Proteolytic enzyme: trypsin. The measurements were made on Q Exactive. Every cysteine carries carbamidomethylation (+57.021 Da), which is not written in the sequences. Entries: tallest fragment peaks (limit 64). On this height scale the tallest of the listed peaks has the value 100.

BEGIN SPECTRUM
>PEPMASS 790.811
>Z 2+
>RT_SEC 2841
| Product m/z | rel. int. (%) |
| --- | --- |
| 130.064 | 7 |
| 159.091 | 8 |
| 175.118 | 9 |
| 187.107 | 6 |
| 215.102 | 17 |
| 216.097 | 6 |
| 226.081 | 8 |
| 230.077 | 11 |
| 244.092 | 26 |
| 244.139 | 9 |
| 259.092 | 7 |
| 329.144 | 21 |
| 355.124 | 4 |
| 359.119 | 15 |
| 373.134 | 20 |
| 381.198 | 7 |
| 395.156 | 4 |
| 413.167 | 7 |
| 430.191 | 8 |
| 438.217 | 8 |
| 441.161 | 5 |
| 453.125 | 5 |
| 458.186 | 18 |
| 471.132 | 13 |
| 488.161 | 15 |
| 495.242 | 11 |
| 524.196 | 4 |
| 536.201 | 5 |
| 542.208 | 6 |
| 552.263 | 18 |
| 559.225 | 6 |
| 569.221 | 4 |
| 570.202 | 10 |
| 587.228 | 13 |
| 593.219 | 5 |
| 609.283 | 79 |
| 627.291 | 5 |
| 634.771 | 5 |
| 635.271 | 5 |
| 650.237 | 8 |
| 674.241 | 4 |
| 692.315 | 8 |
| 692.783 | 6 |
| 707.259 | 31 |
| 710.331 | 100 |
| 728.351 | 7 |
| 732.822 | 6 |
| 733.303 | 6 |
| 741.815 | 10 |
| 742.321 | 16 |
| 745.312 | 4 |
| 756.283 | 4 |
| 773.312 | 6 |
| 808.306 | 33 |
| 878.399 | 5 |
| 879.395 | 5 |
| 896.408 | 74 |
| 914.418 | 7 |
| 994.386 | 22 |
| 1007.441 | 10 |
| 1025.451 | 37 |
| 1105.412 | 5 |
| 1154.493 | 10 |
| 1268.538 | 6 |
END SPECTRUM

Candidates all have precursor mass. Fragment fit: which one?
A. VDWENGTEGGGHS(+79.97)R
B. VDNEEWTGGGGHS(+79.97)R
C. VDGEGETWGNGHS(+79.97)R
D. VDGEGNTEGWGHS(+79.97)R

Best fit: B

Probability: 99%
Fragment assignments: 710.33 (y8-H3PO4+), 609.28 (y7-H3PO4+), 896.41 (y9-H3PO4+), 1025.45 (y10-H3PO4+), 808.31 (y8+), 707.26 (y7+), 244.09 (internal NE), 994.39 (y9+), 329.14 (b3+), 373.13 (internal NEE), 552.26 (y6-H3PO4+), 458.19 (b4+), 215.10 (b2+), 742.32 (p-H3PO4++ 13C), 488.16 (internal DNEE), 359.12 (internal DNE), 587.23 (b5+), 230.08 (internal DN), 495.24 (y5-H3PO4+), 741.82 (p-H3PO4++), 570.20 (b5-NH3+), 1154.49 (y11-H3PO4+), 175.12 (y1+), 244.14 (y2-H3PO4+), 650.24 (y6+), 159.09 (W immonium), 226.08 (internal NE-H2O), 438.22 (y4-H3PO4+), 430.19 (a4+), 259.09 (internal EE), 381.20 (y3-H3PO4+), 1268.54 (y12-H3PO4+), 773.31 (b6+), 216.10 (internal TGG), 187.11 (a2+), 593.22 (y5+), 1105.41 (y10-H2O+), 635.27 (y12-H3PO4++ 13C), 536.20 (y4+), 441.16 (b4-NH3+), 634.77 (y12-H3PO4++), 355.12 (internal NEE-H2O), 569.22 (b5-H2O+), 756.28 (b6-NH3+), 745.31 (a6+)